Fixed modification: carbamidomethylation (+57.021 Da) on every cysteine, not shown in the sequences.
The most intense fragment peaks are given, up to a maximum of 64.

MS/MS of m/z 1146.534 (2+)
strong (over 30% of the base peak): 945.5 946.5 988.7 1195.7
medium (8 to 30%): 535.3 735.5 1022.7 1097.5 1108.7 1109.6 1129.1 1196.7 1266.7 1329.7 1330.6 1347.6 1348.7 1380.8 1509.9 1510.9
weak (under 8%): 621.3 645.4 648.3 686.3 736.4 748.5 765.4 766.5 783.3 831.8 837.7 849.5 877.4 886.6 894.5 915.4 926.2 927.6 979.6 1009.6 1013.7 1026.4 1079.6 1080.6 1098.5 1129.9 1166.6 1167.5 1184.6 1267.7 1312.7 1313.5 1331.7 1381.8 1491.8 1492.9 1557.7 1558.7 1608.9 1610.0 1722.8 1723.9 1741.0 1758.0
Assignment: TFYGTNVENASYPLSICAER 99%
Mods: only the fixed ones
Protein: Cytidine deaminase (NWMN_1471, A0A0H3K8E4)
Location: 38-57
Species: Staphylococcus aureus
Precursor neutral mass: 2291.053 Da
Order taken from the database: T1-F2, Y3-T5, P13-L14, C17-R20
Peaks accounted for:
m/z 535.3: y4
m/z 648.3: y5
m/z 735.5: y6
m/z 945.5: y8
m/z 1108.7: y9
m/z 1195.7: y10
m/z 1266.7: y11
m/z 1380.8: y12
m/z 1509.9: y13
m/z 1608.9: y14
m/z 1722.8: y15
m/z 1022.7: y18^2
m/z 1026.4: b9
m/z 1097.5: b10
m/z 1184.6: b11
m/z 1347.6: b12
m/z 1557.7: b14
m/z 1758.0: b16
m/z 1491.8: y13-H2O
m/z 765.4: b7-H2O
m/z 766.5: b7-NH3
m/z 894.5: b8-H2O
m/z 1079.6: b10-H2O
m/z 1080.6: b10-NH3
m/z 1166.6: b11-H2O
m/z 1167.5: b11-NH3
m/z 1329.7: b12-H2O
m/z 1741.0: b16-NH3
m/z 736.4: y6 M+1
m/z 946.5: y8 M+1
m/z 1098.5: b10 M+1
m/z 1109.6: y9 M+1
m/z 1196.7: y10 M+1
m/z 1267.7: y11 M+1
m/z 1348.7: b12 M+1
m/z 1381.8: y12 M+1
m/z 1492.9: y13-H2O M+1
m/z 1510.9: y13 M+1
m/z 1558.7: b14 M+1
m/z 1610.0: y14 M+1
m/z 1723.9: y15 M+1

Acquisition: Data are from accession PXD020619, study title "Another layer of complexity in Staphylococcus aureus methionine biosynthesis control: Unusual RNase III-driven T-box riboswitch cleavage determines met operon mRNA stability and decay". Sample: Staphylococcus aureus subsp. aureus str. Newman. Experimental condition: strain: Newman; material: cells; medium: chemically defined medium without methionine; treatment: methionine addition after methionine deprivation; dose: 10 mM methionine. The sample was digested using trypsin. Fragment masses are of low resolution, good to about 0.5 m/z.